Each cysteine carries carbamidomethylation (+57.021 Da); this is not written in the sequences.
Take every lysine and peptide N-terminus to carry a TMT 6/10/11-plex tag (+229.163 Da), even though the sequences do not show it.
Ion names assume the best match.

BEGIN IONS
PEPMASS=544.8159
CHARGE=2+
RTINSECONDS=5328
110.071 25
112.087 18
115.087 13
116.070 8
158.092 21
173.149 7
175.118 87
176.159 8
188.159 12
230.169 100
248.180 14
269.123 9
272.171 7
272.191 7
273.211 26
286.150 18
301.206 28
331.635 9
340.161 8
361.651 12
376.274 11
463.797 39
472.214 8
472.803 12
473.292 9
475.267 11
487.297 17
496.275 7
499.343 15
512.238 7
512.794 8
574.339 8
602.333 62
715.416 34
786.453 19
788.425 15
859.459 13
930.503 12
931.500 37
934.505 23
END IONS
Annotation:
175.118,y1
487.297,y4
788.425,y7
301.206,b1
473.292,b3
602.333,b4
715.416,b5
786.453,b6
158.092,y1-NH3
286.150,y2-NH3
273.211,a1
574.339,a4
112.087,immonium R-NH3
230.169,intact tag
Rank 1: AATELAQR
Posterior probability: 99%
Not ruled out: none close
PTMs: only the fixed ones
Chemical formula: C43[13C]4H82N13[15N]O15
Neutral mass: 1087.617 Da
Residues whose order the peaks leave open: A2-T3

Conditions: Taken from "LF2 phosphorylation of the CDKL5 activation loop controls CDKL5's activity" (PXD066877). The sample was taken from Chlamydomonas reinhardtii. The study asks how the kinase CDKL5 (LF5) is activated by LF2 and how its loss changes cilia in Chlamydomonas. Purified flagella from wild type and lf5 mutant cells, along with CDKL5 mutant and rescued strains, were compared by TMT-labelled proteomics and phosphoproteomics. Each run holds a TMT mix of several strains. Sample details: method: TMT 6-plex, Q Exactive Plus. Cleaved with trypsin. Peptides were fragmented with HCD.